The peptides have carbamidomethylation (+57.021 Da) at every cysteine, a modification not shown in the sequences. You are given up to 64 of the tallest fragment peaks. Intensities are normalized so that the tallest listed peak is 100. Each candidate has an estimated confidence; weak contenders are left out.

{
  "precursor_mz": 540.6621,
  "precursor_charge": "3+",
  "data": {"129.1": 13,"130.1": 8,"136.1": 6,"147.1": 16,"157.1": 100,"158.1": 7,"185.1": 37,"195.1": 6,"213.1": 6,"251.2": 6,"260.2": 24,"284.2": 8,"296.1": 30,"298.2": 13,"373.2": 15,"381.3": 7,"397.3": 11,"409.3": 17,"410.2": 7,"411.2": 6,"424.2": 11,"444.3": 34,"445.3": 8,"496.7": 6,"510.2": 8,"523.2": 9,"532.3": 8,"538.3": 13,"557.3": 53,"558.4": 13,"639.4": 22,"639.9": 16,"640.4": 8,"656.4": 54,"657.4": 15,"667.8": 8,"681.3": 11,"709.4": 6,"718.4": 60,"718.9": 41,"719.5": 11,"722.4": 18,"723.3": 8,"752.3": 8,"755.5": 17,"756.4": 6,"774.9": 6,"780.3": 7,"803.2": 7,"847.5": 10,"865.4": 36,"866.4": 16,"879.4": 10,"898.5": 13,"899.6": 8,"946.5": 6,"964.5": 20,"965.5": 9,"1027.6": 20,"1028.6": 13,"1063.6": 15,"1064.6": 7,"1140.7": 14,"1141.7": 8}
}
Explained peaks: 129.1 [y1-H2O], 147.1 [y1], 157.1 [a2], 185.1 [b2], 260.2 [y2], 373.2 [y3], 424.2 [b8-H2O²⁺], 444.3 [y4], 445.3 [y4 isotope], 523.2 [b10-H2O²⁺], 532.3 [b10²⁺], 557.3 [y5], 558.4 [y5 isotope], 639.4 [y11²⁺], 656.4 [y6], 657.4 [y6 isotope], 667.8 [y12²⁺], 681.3 [b13²⁺], 709.4 [y13-H2O²⁺], 718.4 [y13²⁺], 722.4 [b7], 723.3 [b7 isotope], 755.5 [y7], 756.4 [y7 isotope], 774.9 [y14²⁺], 865.4 [b8], 866.4 [b8 isotope], 898.5 [y8], 899.6 [y8 isotope], 946.5 [b9-H2O], 964.5 [b9], 965.5 [b9 isotope], 1027.6 [y9], 1028.6 [y9 isotope], 1063.6 [b10], 1064.6 [b10 isotope], 1140.7 [y10], 1141.7 [y10 isotope]
Rank 1: ALTGHLEE[Methyl]VVLALLK (confidence 85%)
Modifications: methylation on E8 | Share of listed intensity explained: 73% | Backbone bonds with an ion: 14 of 14 | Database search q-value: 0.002 | Protein match: Annexin A1 (ANXA1, P04083) | Residues whose order the peaks leave open: none

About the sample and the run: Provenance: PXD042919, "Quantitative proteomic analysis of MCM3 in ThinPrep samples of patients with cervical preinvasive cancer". The sample under study is from Homo sapiens. Pilot clinical proteomics study testing whether proteins measured in residual ThinPrep cervical cytology samples (notably MCM3 and EVPL) can discriminate women with no lesion (NILM), ASC-US and low-grade lesion or worse (≥LSIL). These runs are the label-free DDA shotgun analyses of individual patient ThinPrep samples, measured in monthly batches on two Orbitrap instruments; targeted PRM was used for quantification. Conditions of this sample: material: cervical cytology cells (ThinPrep liquid-based sample); method: Orbitrap Fusion Lumos, DDA. Proteins were digested with trypsin. Fragment m/z values are accurate only to about 0.5.